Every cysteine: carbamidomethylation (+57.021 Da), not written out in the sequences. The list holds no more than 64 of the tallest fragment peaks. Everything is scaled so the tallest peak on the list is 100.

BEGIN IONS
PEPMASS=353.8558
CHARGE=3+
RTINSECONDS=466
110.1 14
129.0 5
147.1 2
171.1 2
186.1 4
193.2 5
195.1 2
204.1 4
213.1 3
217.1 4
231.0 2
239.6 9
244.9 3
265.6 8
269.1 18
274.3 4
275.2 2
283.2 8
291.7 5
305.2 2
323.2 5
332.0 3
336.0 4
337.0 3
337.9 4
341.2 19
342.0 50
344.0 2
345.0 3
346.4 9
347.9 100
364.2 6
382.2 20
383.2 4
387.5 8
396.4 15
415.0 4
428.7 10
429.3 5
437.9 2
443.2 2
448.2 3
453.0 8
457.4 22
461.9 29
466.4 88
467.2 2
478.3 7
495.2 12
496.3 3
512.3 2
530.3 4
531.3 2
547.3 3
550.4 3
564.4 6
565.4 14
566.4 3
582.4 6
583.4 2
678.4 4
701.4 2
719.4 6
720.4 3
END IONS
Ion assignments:
| m/z | ion |
|---|---|
| 147.1 | y_1+ +K |
| 204.1 | y_2+ +G |
| 341.2 | y_3+ +H |
| 478.3 | y_4+ +H |
| 565.4 | y_5+ +S |
| 283.2 | y_5++ |
| 678.4 | y_6+ +L |
| 396.4 | y_7++ +I |
| 461.9 | y_8++ +M |
| 269.1 | b_2+ +HM |
| 382.2 | b_3+ +I |
| 495.2 | b_4+ +L |
| 582.4 | b_5+ +S |
| 719.4 | b_6+ +H |
| 428.7 | b_7++ +H |
| 457.4 | b_8++ +G |
| 387.5 | y_7-H2O++ |
| 364.2 | b_3-H2O+ |
| 347.9 | parent-H2O+++ |
| 110.1 | imm H |
| 383.2 | b_3+ M+1 |
| 496.3 | b_4+ M+1 |
| 566.4 | y_5+ M+1 |
| 583.4 | b_5+ M+1 |
| 720.4 | b_6+ M+1 |
First choice: HMILSHHGK (prob. 0.99)
Molecular formula: C46H74N16O11S
Cleavages seen: 8 of 8
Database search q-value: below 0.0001
Source protein: Cmp binding factor 1 (NWMN_1734, A0A0H3KHB0)
Species: Staphylococcus aureus

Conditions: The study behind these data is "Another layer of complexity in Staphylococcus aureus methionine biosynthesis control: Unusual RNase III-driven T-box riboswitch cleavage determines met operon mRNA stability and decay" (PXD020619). Sample source (organism): Staphylococcus aureus subsp. aureus str. Newman. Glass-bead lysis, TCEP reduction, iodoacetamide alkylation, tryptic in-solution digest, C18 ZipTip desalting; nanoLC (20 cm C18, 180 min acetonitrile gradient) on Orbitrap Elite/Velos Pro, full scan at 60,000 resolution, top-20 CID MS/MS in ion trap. Recorded for this sample: strain: Newman; material: cells; medium: chemically defined medium without methionine; treatment: methionine addition after methionine deprivation; dose: 10 mM methionine; time: 60 min after methionine addition; method: Orbitrap Elite, label-free. Cleavage enzyme: trypsin. Tandem mass spectra were obtained by CID. Low-resolution MS/MS; allow 0.5 m/z on fragment masses.